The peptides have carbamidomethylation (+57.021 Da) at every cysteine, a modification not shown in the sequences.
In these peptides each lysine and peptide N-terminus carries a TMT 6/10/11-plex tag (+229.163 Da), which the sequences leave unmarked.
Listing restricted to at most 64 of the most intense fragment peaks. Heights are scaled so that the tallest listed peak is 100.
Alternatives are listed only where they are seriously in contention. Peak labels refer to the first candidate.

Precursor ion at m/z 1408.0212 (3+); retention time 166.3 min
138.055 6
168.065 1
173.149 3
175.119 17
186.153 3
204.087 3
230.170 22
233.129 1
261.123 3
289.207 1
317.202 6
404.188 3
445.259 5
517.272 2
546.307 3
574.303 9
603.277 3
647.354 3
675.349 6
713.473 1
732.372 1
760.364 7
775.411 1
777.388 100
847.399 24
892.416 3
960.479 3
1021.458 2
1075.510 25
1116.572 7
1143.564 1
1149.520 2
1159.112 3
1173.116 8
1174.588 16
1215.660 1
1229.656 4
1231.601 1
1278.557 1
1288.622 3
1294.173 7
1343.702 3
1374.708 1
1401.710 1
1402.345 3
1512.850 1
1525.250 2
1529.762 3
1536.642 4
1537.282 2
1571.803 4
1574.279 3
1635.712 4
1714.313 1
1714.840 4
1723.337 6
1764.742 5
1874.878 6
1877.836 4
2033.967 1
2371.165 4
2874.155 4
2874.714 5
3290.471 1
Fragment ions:
175.119 y1
404.188 y3
517.272 y4
777.388 y6
892.416 y7
1021.458 y8
1149.520 y9
1278.557 y10
1536.642 y12
1635.712 y13
1764.742 y14
1877.836 y15
1574.279 y25(2+)
317.202 b1
445.259 b2
574.303 b3
675.349 b4
732.372 b5
847.399 b6
960.479 b7
1075.510 b8
1174.588 b9
1231.601 b10
1288.622 b11
1401.710 b12
1529.762 b13
1874.878 b16
1116.572 b17(2+)
1173.116 b18(2+)
1229.656 b19(2+)
1294.173 b20(2+)
1343.702 b21(2+)
1537.282 b24(2+)
1723.337 b27(2+)
760.364 y6-NH3
1714.840 b27-NH3(2+)
289.207 a1
546.307 a3
647.354 a4
1402.345 precursor-NH3(3+)
233.129 internal PY-CO
261.123 internal PY
603.277 internal PYLND
713.473 internal KIIE
230.170 cleaved tag
Proposed sequence: SQETGDLDVGGLQETDKIIEVEEEQEDPYLNDR
Probability correct: 99%
Modifications: only the fixed ones
Matched intensity: 88%
Cleavages seen: 27 of 32
Organism: Homo sapiens
Order not fixed by the main ion series: E14-D16, P28-Y29, N31-D32

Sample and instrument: The sample originates from Homo sapiens. The sample: material: lung tissue; clinical group: never-smoker lung adenocarcinoma without EGFR or ALK alteration; extract: tryptic peptides, high-pH reversed-phase fraction, global proteome; fraction: 22. Proteolysis: trypsin. How were the spectra acquired? On Q Exactive, using HCD.